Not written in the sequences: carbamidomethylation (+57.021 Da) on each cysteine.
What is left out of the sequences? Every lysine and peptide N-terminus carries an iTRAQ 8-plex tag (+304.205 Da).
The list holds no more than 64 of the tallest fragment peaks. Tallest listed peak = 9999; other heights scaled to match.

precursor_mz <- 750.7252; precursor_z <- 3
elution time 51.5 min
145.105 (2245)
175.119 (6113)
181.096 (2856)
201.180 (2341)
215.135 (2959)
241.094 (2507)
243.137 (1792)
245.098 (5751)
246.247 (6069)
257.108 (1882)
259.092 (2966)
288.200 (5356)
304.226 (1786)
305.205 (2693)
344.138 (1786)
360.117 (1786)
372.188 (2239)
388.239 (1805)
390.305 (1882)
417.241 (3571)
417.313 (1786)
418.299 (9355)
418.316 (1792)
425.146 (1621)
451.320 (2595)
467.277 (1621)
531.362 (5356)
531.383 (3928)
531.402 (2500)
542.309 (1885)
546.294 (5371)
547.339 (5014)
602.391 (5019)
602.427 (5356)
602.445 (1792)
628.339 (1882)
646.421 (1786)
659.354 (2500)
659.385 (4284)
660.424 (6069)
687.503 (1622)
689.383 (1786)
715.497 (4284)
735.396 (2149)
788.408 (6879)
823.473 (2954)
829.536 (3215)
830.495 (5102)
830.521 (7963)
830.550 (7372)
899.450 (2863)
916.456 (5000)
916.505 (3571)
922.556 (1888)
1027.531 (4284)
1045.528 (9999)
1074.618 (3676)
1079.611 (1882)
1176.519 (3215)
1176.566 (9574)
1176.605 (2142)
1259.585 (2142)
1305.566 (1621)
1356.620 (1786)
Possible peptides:
1) LLALDPM(ox)MEQEIEEIR | 0.98
Chemical formula: C90[13C]7H164N23[15N]O32S2
Calculated mass: 2249.1590 Da
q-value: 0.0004
From protein: non-specific serine/threonine protein kinase (STK4, A0ABI7Y8A7)
Protein positions: 527-542
Annotation: y1 +R at 175.119 | y2 +I at 288.200 | y3 +E at 417.241 | y4 +E at 546.294 | y5 +I at 659.385 | y6 +E at 788.408 | y7 +Q at 916.456 | y8 +E at 1045.528 | y9 +M at 1176.566 | b1 +L at 418.299 | b2 +L at 531.383 | b3 +A at 602.427 | b4 +L at 715.497 | b5 +D at 830.521 | b7 +PM(ox) at 1074.618 | y7-NH3 at 899.450 | y10-H2O at 1305.566 | a1 at 390.305 | a4 at 687.503 | EE internal at 259.092

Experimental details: This one is from Felis catus. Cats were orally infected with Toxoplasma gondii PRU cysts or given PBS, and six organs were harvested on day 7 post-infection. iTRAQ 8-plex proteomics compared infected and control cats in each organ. Sample conditions: time: 7 days post-infection. The digest was prepared with trypsin. Instrument: TripleTOF 5600.